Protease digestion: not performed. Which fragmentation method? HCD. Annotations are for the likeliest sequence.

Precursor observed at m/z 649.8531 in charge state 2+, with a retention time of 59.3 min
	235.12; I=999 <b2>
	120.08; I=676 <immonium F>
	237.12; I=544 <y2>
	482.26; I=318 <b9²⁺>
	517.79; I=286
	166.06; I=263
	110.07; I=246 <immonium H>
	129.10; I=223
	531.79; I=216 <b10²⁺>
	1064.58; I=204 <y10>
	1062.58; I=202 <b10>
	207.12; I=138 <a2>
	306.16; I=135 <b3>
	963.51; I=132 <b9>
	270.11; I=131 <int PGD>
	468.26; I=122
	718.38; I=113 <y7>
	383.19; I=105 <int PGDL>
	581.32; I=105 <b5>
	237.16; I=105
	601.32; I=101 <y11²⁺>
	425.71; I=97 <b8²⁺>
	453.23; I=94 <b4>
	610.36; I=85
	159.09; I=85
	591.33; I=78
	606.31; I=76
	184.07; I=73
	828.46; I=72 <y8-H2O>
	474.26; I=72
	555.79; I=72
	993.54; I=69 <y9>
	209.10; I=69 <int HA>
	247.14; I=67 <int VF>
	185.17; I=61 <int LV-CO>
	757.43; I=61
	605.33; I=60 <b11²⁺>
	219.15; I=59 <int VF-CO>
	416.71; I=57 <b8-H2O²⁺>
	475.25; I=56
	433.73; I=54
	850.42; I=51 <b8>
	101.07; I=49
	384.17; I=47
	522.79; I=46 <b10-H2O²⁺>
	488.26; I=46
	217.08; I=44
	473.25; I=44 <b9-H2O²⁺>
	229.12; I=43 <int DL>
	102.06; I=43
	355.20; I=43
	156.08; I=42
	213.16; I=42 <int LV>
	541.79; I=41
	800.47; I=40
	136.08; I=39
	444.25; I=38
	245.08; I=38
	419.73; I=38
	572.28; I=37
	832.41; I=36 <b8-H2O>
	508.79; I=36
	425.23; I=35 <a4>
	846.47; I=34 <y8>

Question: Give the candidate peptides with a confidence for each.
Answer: {"PHAFKPGDLVFA": "confident, 99%"}

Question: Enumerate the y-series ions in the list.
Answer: y2, y7, y8, y9, y10 and y11.